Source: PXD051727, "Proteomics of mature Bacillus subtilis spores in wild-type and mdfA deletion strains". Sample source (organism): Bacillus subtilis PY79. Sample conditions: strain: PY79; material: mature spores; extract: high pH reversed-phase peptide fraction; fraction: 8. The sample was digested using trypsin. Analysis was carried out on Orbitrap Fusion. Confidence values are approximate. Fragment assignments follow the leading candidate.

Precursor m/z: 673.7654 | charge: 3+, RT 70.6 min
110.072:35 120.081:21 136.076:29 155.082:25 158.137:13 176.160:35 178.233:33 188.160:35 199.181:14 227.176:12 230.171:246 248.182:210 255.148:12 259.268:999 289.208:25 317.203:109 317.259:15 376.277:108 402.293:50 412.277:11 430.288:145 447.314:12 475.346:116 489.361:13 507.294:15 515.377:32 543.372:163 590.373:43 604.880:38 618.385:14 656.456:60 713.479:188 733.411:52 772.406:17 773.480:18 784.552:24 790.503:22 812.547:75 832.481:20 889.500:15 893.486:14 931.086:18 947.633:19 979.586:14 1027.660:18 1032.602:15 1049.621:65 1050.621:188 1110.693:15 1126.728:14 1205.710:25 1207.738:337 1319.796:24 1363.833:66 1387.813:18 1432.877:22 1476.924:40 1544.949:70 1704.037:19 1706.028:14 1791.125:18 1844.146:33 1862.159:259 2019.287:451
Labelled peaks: 376.277 is y1, 475.346 is y2, 590.373 is y3, 947.633 is y4, 1110.693 is y5, 1207.738 is y6, 1363.833 is y8, 1476.924 is y9, 317.203 is b1, 430.288 is b2, 543.372 is b3, 656.456 is b4, 713.479 is b5, 812.547 is b6, 1544.949 is b10, 412.277 is b2-H2O, 289.208 is a1, 402.293 is a2, 515.377 is a3, 784.552 is a6, 2019.287 is parent, 618.385 is int(PYK(+229.16)), 733.411 is int(PYK(+229.16)D), 832.481 is int(PYK(+229.16)DV), 136.076 is immonium Y, 230.171 is intact tag
Sequence: (+229.16)-SIIIGVPYK(+229.16)DVK(+229.16) (99%)
PTMs: a TMT 6/10/11-plex tag on the N-terminus, a TMT 6/10/11-plex tag on K9 and a TMT 6/10/11-plex tag on K12
Chemical formula: C87[13C]12H166N17[15N]3O23
Theoretical neutral mass: 2018.2748 Da
Share of listed intensity explained: 51%
Bonds covered: 11 of 11
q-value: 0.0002
Protein: Uncharacterized protein YjcH (yjcH, O31630)
Position in protein: 71-82